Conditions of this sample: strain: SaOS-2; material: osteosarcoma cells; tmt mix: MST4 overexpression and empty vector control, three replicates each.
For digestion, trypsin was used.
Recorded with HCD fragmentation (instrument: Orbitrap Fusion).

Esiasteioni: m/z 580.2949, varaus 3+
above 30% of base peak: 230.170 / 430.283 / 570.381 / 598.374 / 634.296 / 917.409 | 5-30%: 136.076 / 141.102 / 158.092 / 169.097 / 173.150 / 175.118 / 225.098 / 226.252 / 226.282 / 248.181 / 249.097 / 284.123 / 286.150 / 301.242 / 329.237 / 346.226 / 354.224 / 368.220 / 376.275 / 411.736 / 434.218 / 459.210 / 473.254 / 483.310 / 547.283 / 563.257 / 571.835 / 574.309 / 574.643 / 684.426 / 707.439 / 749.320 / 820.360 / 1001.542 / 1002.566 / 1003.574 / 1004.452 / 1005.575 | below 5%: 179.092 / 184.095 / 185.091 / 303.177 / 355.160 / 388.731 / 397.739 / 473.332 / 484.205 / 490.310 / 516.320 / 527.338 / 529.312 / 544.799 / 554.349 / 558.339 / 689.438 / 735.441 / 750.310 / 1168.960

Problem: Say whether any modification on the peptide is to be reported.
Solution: Yes, namely a TMT 6/10/11-plex tag on the N-terminus.

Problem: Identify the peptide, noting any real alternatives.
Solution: (+229.16)-VTPAHSPADAEMGAR
Confidence: near certain
Not ruled out: none

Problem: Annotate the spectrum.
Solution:
  175.118 y_1
  303.177 y_3
  434.218 y_4
  563.257 y_5
  634.296 y_6
  749.320 y_7
  820.360 y_8
  917.409 y_9
  459.210 y_9²⁺
  1004.452 y_10
  329.237 b_1
  430.283 b_2
  527.338 b_3
  598.374 b_4
  368.220 b_5²⁺
  411.736 b_6²⁺
  158.092 y_1-NH3
  286.150 y_3-NH3
  301.242 a_1
  570.381 a_4
  141.102 internal PA-CO
  169.097 internal PA
  185.091 internal SP
  225.098 internal HS
  284.123 internal PAD
  355.160 internal PADA
  484.205 internal PADAE
  230.170 whole tag

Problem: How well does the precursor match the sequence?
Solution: The calculated value is m/z 580.2963, and the resulting error is -2.4 ppm.